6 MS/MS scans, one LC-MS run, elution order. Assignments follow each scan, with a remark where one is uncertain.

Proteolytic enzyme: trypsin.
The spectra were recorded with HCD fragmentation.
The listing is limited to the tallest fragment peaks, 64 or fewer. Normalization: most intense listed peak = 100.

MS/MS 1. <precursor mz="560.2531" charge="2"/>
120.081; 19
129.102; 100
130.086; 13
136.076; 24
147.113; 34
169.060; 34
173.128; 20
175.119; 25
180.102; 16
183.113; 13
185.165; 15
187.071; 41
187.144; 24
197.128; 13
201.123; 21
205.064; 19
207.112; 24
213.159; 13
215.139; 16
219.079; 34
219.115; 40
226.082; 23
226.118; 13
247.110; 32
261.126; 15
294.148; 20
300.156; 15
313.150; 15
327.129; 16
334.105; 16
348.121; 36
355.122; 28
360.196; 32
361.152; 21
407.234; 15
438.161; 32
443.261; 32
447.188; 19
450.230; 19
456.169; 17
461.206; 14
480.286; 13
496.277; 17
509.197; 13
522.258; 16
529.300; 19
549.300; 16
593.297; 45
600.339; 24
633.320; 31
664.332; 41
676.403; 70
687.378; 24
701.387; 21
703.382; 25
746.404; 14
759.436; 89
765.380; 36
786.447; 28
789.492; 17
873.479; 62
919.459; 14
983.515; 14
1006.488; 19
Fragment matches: 147.113 y1 +K, 294.148 y2 +M[+15.9949], 407.234 y3 +I, 522.258 y4 +D, 593.297 y5 +A, 664.332 y6 +A, 765.380 y7 +T, 169.060 b2 +AN[-17.0265], 226.082 b3 +G, 355.122 b4 +E, 456.169 b5 +T, 129.102 y1-H2O, 130.086 y1-NH3, 529.300 y5-CH4SO, 600.339 y6-CH4SO, 701.387 y7-CH4SO, 438.161 b5-H2O, 509.197 b6-H2O, 327.129 a4, 300.156 int(ADI), 447.188 int(ADIM[+15.9949])
ID: AN[-17.0265]GETAADIM[+15.9949]K (70%) / another sequence or form (30%)

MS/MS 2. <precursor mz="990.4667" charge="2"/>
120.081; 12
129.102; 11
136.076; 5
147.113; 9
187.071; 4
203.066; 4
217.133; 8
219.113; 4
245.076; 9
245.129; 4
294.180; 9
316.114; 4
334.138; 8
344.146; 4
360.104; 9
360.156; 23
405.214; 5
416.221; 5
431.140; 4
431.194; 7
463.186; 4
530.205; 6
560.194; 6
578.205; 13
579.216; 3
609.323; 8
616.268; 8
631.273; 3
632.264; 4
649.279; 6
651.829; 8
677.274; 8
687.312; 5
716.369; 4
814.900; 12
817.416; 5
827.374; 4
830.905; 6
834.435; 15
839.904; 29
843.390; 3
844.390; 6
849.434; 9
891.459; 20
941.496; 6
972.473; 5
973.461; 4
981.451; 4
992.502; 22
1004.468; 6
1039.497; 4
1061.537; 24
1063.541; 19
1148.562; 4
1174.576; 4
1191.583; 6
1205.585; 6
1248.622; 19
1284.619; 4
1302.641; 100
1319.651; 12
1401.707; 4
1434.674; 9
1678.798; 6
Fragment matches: 147.113 y1 +K, 294.180 y2 +F, 609.323 y5 +SVE, 834.435 y8 +PGA, 891.459 y9 +G, 992.502 y10 +T, 1063.541 y11 +A, 1191.583 y12 +Q, 1248.622 y13 +G, 1319.651 y14 +A, 1434.674 y15 +D, 1678.798 y17 +PF, 839.904 y17(2+), 203.066 b2 +SD, 129.102 y1-H2O, 405.214 y3-H2O, 817.416 y8-NH3, 1174.576 y12-NH3, 1302.641 y14-NH3, 830.905 y17-H2O(2+), 981.451 precursor-H2O(2+), 187.071 int(DA), 217.133 int(PF-CO), 245.129 int(PF), 334.138 int(FDA), 360.156 int(PFD), 431.194 int(PFDA), 616.268 int(PFDAGQ), 120.081 Imm-F
ID: SDVPFDAGQATGPGASVEFK (99%)
Modified residues: none | Bonds covered: 13 of 19

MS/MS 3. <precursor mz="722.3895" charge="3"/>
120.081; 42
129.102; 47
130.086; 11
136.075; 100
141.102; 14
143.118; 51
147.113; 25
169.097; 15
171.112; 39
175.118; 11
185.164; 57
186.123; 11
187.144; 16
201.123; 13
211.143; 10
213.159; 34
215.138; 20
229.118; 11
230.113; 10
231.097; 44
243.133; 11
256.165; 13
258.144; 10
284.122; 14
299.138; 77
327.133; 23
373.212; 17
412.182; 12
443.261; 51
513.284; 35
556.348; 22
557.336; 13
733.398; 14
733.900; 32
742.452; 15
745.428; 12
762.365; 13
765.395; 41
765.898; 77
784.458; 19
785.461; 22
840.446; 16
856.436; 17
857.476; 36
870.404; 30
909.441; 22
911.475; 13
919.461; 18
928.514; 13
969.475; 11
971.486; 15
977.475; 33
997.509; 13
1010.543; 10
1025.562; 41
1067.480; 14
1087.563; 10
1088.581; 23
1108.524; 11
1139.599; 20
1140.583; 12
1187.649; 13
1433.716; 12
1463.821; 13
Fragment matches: 147.113 y1 +K, 443.261 y5, 556.348 y6 +L, 742.452 y8 +SV, 857.476 y9 +D, 928.514 y10 +A, 1025.562 y11 +P, 513.284 y11(2+), 1463.821 y15, 997.509 y20(2+), 171.112 b2 +AV, 911.475 b9, 1010.543 b10 +V, 1139.599 b11 +E, 129.102 y1-H2O, 130.086 y1-NH3, 201.123 y2-NH3, 258.144 y3-NH3, 840.446 y9-NH3, 143.118 a2, 284.122 int(PAD)
ID: AVESEGKPLVEPADSVLPAGAK isolated at M+1 (99%)
Modified residues: none | Bonds covered: 11 of 21

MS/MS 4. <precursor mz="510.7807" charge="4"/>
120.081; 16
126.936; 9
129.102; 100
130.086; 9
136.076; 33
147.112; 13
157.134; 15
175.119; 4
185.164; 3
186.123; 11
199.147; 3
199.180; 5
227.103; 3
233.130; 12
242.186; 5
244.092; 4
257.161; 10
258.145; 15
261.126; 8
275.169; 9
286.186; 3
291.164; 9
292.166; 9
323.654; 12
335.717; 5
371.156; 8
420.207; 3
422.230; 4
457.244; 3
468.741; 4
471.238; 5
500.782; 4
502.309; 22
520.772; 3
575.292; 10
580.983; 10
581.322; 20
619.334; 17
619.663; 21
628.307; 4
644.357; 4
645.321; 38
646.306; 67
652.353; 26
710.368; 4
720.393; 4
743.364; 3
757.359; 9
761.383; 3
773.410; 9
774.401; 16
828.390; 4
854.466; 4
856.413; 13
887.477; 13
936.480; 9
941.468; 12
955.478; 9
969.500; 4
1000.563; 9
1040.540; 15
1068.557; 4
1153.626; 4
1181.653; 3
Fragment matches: none made
ID: not identified

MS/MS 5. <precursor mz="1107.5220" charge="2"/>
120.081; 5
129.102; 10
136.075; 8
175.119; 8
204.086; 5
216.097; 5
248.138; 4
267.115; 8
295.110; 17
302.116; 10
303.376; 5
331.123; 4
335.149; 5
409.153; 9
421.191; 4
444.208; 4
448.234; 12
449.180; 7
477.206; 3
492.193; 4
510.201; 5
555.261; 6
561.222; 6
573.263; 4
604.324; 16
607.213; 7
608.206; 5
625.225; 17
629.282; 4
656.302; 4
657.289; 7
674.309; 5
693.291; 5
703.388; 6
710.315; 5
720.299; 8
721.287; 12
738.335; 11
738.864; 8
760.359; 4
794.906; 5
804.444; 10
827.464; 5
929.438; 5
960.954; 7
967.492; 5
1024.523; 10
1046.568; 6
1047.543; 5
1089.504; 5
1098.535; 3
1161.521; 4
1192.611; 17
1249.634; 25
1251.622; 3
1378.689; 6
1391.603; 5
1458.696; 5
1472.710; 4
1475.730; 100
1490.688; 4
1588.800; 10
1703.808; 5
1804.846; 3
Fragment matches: 175.119 y1 +R, 335.149 y2 +C[+57.0215], 448.234 y3 +L, 604.324 y5 +GV, 703.388 y6 +V, 804.444 y7 +T, 967.492 y8 +Y, 1024.523 y9 +G, 1192.611 y11 +PA, 1249.634 y12 +G, 1378.689 y13 +E, 1475.730 y14 +P, 1588.800 y15 +L, 794.906 y15(2+), 295.110 b2 +M[+15.9949]F, 409.153 b3 +N, 510.201 b4 +T, 625.225 b5 +D, 1458.696 y14-NH3, 492.193 b4-H2O, 607.213 b5-H2O, 608.206 b5-NH3, 674.309 b6-CH4SO, 720.299 b6-H2O, 721.287 b6-NH3, 1391.603 b13-H2O, 267.115 a2, 216.097 int(NT), 331.123 int(NTD), 444.208 int(NTDL), 120.081 Imm-F, 136.075 Imm-Y
ID: M[+15.9949]FNTDLPEGPAGYTVGVLC[+57.0215]R isolated at M+1 (99%)
Modified residues: oxidation on M1 and carbamidomethylation on C19 | Bonds covered: 16 of 19

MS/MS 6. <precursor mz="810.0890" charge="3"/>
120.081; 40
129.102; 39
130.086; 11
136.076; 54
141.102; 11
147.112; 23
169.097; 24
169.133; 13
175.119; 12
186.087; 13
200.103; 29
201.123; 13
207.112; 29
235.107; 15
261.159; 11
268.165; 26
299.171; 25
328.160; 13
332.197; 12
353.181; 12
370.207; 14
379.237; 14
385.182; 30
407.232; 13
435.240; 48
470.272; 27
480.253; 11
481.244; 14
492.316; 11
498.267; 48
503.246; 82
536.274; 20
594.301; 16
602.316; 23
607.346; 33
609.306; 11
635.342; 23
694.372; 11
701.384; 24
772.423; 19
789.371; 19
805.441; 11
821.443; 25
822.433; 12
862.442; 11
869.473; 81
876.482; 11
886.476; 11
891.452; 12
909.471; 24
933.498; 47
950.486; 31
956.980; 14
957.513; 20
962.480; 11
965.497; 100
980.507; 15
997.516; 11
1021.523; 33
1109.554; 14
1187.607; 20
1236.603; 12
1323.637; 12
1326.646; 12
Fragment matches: 147.112 y1 +K, 407.232 y3 +M[+15.9949]L, 536.274 y4 +E, 635.342 y5 +V, 821.443 y7 +SV, 950.486 y8 +E, 1021.523 y9 +A, 1236.603 y11 +SQ, 1323.637 y12 +S, 965.497 y18(2+), 200.103 b2 +AQ, 328.160 b3 +Q, 385.182 b4 +G, 498.267 b5 +I, 876.482 b9, 129.102 y1-H2O, 130.086 y1-NH3, 933.498 y18-CH4SO(2+), 956.980 y18-NH3(2+), 480.253 b5-H2O, 481.244 b5-NH3, 470.272 a5, 268.165 int(GIP), 299.171 int(QGI), 492.316 int(PPLAL), 607.346 int(PPLALD)
ID: AQQGIPPLALDSSQAESVVEM[+15.9949]LK isolated at M+1 (99%)
Modified residues: oxidation on M21 | Bonds covered: 14 of 22